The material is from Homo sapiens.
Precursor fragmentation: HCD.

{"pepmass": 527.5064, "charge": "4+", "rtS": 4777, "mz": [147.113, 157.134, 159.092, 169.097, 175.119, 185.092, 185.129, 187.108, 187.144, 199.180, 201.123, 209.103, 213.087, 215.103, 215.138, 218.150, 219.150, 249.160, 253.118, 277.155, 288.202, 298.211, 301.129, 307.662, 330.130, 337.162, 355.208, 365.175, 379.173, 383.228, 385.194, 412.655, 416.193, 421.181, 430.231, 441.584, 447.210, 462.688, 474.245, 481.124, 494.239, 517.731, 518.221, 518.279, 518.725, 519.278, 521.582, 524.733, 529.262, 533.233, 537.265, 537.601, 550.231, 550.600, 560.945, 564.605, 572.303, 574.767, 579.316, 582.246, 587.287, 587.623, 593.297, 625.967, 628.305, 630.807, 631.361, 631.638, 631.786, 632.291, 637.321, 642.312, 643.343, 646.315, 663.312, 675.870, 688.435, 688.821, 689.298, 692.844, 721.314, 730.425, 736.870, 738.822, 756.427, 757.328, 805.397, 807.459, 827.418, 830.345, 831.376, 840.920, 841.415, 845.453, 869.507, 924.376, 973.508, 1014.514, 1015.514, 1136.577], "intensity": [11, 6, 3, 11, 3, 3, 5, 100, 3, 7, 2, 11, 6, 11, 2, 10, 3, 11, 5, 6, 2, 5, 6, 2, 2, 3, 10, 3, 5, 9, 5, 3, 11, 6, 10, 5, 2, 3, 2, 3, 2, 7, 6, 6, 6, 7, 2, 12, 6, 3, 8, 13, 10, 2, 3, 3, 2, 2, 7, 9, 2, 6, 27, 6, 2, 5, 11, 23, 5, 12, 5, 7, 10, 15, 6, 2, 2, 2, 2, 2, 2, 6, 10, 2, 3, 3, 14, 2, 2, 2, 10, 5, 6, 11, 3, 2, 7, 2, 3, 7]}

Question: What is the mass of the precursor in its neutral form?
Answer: Neutral mass: 2105.996 Da; formula: (m/z − 1.00728) × 4.

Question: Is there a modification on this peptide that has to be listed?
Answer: None.

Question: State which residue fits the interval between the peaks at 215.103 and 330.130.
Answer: Peak-to-peak difference 115.027; matches aspartate (D), residue mass 115.027.

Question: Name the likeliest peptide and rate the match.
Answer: DVDPAHAQHYQDVLYHAK
Chance of being right: 99%

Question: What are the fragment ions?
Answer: 147.113 is y1, 218.150 is y2, 355.208 is y3, 518.279 is y4, 631.361 is y5, 730.425 is y6, 845.453 is y7, 973.508 is y8, 1136.577 is y9, 637.321 is y10^2+, 736.870 is y12^2+, 805.397 is y13^2+, 537.265 is y13^3+, 840.920 is y14^2+, 560.945 is y14^3+, 593.297 is y15^3+, 631.638 is y16^3+, 215.103 is b2, 330.130 is b3, 631.786 is b11^2+, 689.298 is b12^2+, 738.822 is b13^2+, 201.123 is y2-NH3, 628.305 is y10-H2O^2+, 692.844 is y11-NH3^2+, 187.108 is a2, 169.097 is internal PA, 185.092 is internal DP-CO, 209.103 is internal AH, 213.087 is internal DP, 249.160 is internal LY-CO, 277.155 is internal LY, 301.129 is internal HY, 337.162 is internal HAQ, 421.181 is internal DPAH, 642.312 is internal PAHAQH, 537.601 is y13^3+ isotope, 841.415 is y14^2+ isotope

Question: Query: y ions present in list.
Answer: y1, y2, y3, y4, y5, y6, y7, y8, y9, y10, y12, y13, y14, y15 and y16.

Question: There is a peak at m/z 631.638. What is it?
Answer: m/z 631.638 is identified as y16^3+, representing the last 16 residues (DPAHAQHYQDVLYHAK), charge 3+.